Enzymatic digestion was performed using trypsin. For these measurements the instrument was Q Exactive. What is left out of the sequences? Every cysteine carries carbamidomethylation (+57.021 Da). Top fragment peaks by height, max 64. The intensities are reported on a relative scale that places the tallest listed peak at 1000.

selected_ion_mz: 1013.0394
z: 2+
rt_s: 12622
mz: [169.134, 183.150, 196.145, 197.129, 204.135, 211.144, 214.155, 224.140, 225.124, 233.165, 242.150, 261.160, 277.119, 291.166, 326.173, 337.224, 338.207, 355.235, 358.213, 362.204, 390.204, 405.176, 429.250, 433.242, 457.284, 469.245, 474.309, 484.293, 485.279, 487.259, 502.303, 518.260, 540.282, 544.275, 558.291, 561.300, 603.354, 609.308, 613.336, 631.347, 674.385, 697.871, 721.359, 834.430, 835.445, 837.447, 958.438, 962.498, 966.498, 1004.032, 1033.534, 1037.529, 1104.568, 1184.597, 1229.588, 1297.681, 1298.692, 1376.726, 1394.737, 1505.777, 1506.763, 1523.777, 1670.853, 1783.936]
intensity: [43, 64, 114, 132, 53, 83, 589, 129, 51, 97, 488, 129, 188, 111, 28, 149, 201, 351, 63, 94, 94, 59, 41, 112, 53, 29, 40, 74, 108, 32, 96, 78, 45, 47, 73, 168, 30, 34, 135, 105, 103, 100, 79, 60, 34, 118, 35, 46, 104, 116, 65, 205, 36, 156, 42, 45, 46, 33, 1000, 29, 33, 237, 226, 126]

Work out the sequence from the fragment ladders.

Precursor m/z = 1013.0394, charge = 2+, neutral mass = 2024.064 Da.

y ions, from the C-terminus, starting at water plus a proton (19.018):
y2 204.135: +185.117 = maybe G + K; order not shown
y3 291.166: +87.031 = S
y4 362.204: +71.038 = A
y5 433.242: +71.038 = A
y6 561.300: +128.058 = Q
y7 674.385: +113.085 = L/I
y8 837.447: +163.062 = Y
y9 966.498: +129.051 = E
y10 1037.529: +71.031 = A
y11 1184.597: +147.068 = F
y12 1297.681: +113.084 = L/I
y13 1394.737: +97.056 = P
y14 1523.777: +129.040 = E
y15 1670.853: +147.076 = F
y16 1783.936: +113.083 = L/I
What is left from the last y ion to MH+: 241.14 = maybe L/I + Q; order not shown

The b-ion series, read from the N-terminus, with a start of 1.007 (one proton):
b2 242.150: +241.143 = maybe L/I + Q; order not shown
b3 355.235: +113.085 = L/I
b4 502.303: +147.068 = F
b5 631.347: +129.044 = E

These steps get as far as (241.143 Da)LFEPLFAEYLQAAS(185.117 Da), leaving the gaps open. Any L could be I.

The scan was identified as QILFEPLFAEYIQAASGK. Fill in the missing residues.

Gap 241.143 -> QI (241.143)
Gap 185.117 -> GK (185.116)
Whole peptide: calculated 2024.062 Da, measured 2024.064.

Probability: 99%
Assigned peaks: PL-CO internal 183.15, y2 204.14, PL internal 211.14, a2 214.16, b2-H2O 224.14, b2-NH3 225.12, LF-CO internal 233.17, b2 242.15, LF internal 261.16, FE internal 277.12, y3 291.17, b3-H2O 337.22, b3-NH3 338.21, b3 355.24, PLF internal 358.21, y4 362.20, LFE internal 390.20, PLFA internal 429.25, y5 433.24, a4 474.31, b4-H2O 484.29, b4-NH3 485.28, LFEP internal 487.26, b4 502.30, y6-NH3 544.28, PLFAE internal 558.29, y6 561.30, a5 603.35, b5-H2O 613.34, b5 631.35, y7 674.39, y13++ 697.87, PLFAEY internal 721.36, y8 837.45, y9 966.50, p-H2O++ 1004.03, y10 1037.53, y11 1184.60, y12 1297.68, y12 13C 1298.69, y13-H2O 1376.73, y13 1394.74, y14-H2O 1505.78, y14-NH3 1506.76, y14 1523.78, y15 1670.85, y16 1783.94